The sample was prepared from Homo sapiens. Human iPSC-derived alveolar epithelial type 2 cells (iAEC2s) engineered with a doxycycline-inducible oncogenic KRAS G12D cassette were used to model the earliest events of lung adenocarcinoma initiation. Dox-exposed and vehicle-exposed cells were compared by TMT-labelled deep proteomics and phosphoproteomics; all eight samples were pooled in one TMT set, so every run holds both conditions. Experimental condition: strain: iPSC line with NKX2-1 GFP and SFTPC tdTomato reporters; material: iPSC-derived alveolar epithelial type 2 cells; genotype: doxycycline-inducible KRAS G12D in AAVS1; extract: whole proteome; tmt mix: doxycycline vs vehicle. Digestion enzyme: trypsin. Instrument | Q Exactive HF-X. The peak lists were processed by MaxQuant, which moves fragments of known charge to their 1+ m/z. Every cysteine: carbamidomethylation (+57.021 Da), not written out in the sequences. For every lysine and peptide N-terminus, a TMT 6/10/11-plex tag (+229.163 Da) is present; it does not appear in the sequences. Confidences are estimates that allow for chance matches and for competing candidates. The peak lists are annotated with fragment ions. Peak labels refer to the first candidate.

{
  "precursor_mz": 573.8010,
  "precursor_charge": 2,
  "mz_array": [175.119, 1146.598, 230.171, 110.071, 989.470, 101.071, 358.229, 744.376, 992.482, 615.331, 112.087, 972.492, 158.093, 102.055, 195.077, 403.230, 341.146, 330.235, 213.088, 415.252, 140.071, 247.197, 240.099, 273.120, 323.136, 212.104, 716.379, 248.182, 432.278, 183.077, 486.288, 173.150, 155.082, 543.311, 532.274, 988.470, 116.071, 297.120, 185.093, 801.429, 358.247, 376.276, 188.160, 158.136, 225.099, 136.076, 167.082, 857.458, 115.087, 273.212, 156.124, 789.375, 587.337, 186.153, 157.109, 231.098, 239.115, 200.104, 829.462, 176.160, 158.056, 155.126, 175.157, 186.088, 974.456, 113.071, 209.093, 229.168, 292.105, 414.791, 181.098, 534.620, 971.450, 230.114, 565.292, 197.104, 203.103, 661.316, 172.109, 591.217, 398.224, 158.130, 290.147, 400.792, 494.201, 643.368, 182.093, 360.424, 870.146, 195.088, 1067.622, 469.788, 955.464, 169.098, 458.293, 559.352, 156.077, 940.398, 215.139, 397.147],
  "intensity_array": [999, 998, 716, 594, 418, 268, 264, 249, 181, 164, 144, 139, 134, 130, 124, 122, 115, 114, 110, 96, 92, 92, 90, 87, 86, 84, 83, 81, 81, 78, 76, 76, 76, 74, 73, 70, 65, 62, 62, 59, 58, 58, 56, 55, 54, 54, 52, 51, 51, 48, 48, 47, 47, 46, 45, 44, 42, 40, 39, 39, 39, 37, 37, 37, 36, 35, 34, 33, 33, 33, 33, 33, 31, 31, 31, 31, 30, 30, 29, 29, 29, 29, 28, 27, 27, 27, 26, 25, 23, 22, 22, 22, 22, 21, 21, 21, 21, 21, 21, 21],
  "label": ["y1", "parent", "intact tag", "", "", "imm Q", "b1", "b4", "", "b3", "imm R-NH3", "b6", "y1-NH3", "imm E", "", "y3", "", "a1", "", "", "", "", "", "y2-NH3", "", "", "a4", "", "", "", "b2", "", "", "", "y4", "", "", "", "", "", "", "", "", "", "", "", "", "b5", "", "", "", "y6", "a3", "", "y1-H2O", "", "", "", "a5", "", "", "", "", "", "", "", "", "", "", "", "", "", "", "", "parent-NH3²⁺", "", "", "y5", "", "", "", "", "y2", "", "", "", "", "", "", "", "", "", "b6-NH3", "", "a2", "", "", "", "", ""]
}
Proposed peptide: QQEELDR
Conf.: near certain
Close rivals: nothing close
Elemental formula: C44[13C]4H80N13[15N]O18
Monoisotopic mass: 1145.5880 Da
Share of listed intensity explained: 53%
Protein: Secretory carrier-associated membrane protein 2 (SCAMP2, O15127)
Location: 88-94